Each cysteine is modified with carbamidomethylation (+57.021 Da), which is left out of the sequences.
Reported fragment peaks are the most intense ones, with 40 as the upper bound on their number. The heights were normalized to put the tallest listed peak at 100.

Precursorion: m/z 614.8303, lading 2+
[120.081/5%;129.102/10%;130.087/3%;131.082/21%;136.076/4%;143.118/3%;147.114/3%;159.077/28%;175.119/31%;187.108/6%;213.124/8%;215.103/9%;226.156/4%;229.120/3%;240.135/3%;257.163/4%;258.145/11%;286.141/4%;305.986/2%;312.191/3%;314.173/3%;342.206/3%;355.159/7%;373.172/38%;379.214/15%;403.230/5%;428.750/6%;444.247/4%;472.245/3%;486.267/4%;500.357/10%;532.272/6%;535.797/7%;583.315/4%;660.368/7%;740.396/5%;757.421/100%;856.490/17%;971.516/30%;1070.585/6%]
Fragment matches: 175.119 -> y1+ +R, 403.230 -> y3+ +ID, 532.272 -> y4+ +E, 660.368 -> y5+ +K, 757.421 -> y6+ +P, 379.214 -> y6++, 856.490 -> y7+ +V, 428.750 -> y7++, 971.516 -> y8+ +D, 486.267 -> y8++, 1070.585 -> y9+ +V, 535.797 -> y9++, 159.077 -> b2+ +SA, 258.145 -> b3+ +V, 373.172 -> b4+ +D, 472.245 -> b5+ +V, 740.396 -> y6-NH3+, 240.135 -> b3-H2O+, 355.159 -> b4-H2O+, 131.082 -> a2+, 444.247 -> a5+, 187.108 -> VD-CO internal, 215.103 -> VD internal, 226.156 -> PK internal, 229.120 -> ID internal, 286.141 -> AVD internal, 314.173 -> VDV internal
ID: SAVDVPKEIDR - secure
Modifications: none
Calculated monoisotopic mass: 1227.6459 Da
Error: +0.1 ppm
Cleavages seen: 8 of 10
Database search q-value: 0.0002
Species: Clostridioides difficile
Order not fixed by the main ion series: S1-A2, I9-D10

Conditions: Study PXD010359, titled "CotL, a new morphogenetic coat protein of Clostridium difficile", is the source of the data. Material from Clostridioides difficile 630 was analysed. The sample: strain: 630; material: spores; extract: total spore proteins, urea 8 M. Protease: trypsin. The fragmentation method was HCD, and the measurements were made on Q Exactive HF.